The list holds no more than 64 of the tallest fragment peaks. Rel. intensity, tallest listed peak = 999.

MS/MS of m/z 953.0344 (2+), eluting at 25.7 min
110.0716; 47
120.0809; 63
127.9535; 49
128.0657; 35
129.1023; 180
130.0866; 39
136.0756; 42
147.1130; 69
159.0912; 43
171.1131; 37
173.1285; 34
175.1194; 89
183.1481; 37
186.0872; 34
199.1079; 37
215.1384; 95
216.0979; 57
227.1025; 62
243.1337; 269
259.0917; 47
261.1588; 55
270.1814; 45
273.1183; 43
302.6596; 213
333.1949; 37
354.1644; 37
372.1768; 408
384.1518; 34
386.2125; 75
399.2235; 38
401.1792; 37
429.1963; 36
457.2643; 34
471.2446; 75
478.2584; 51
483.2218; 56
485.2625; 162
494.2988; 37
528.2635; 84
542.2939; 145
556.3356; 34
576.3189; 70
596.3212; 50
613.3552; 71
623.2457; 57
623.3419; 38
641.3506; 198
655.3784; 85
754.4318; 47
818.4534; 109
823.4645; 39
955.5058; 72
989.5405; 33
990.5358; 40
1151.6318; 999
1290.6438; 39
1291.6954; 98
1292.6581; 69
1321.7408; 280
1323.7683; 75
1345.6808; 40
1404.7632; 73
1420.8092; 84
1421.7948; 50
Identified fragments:
m/z 110.0716: H immonium
m/z 136.0756: Y immonium
m/z 171.1131: int GI
m/z 175.1194: y1
m/z 215.1384: a2
m/z 243.1337: b2
m/z 259.0917: int EE
m/z 270.1814: int LVG
m/z 354.1644: b3-H2O
m/z 372.1768: b3
m/z 386.2125: y4
m/z 399.2235: int ELVG
m/z 457.2643: a4
m/z 471.2446: int EELV
m/z 478.2584: y9^2
m/z 485.2625: b4
m/z 542.2939: y6
m/z 576.3189: y11^2
m/z 613.3552: a6
m/z 623.3419: b6-H2O
m/z 641.3506: b6
m/z 655.3784: y7
m/z 754.4318: b7
m/z 818.4534: y8
m/z 823.4645: y16-NH3^2
m/z 955.5058: y9
m/z 1151.6318: y11
m/z 1321.7408: y13
Putative IDs:
1. IEELVGIPVHYIGVGPGR	high, 99%
Formula: C88H141N23O24; Theoretical neutral mass: 1904.0520 Da; Error: +1.2 ppm; Explained intensity: 64%

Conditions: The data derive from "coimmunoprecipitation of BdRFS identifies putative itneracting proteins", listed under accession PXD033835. Species: Brachypodium distachyon. Sample details: material: leaf; health: healthy; extract: co-immunoprecipitation eluate, in-gel trypsin digest. Peptides were produced with trypsin as the protease. MS2 spectra: HCD, acquired on Q Exactive HF.